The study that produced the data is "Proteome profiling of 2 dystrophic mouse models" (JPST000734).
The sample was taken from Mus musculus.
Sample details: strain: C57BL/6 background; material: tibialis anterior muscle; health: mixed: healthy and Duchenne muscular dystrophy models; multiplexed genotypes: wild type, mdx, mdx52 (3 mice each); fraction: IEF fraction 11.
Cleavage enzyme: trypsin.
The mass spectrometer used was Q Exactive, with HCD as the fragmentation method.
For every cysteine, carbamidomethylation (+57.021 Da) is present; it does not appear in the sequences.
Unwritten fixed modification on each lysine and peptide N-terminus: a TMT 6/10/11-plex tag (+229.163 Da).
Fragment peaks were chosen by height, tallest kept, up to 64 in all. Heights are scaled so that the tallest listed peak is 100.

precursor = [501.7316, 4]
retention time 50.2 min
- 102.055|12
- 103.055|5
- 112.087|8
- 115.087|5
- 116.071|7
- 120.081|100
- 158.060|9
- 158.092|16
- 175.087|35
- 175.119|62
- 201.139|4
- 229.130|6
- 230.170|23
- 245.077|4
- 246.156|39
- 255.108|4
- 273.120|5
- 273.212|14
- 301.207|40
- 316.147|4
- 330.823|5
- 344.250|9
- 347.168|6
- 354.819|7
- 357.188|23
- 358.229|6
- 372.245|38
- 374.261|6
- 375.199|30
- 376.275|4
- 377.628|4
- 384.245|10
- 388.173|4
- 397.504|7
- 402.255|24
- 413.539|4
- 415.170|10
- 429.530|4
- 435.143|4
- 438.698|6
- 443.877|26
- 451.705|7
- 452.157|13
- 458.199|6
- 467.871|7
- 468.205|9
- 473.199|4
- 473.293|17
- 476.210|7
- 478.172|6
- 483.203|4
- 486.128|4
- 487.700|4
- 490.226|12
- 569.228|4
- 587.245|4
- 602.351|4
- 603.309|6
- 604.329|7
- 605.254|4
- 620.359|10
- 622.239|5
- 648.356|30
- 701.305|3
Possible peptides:
1. AAEFLAACAGGDLDEAR and a calcium ion in place of two protons (+37.947 Da), position not fixed by the fragments	90%
Protein match: Protein phosphatase 1 regulatory subunit 12C (Ppp1r12c, Q3UMT1); Taxon: Mus musculus; Measured neutral mass: 2002.897 Da
Ion assignments:
y1	175.12
y2	246.16
y3	375.20
y4	490.23
y5	603.31
y12++	622.24
b1	301.21
b2	372.25
b4	648.36
y1-NH3	158.09
y2-NH3	229.13
y3-H2O	357.19
y4-NH3	473.20
a1	273.21
a2	344.25
a3	473.29
a4	620.36
int. DE	245.08
Imm-E	102.06
Imm-R-NH3	112.09
Imm-F	120.08
intact tag	230.17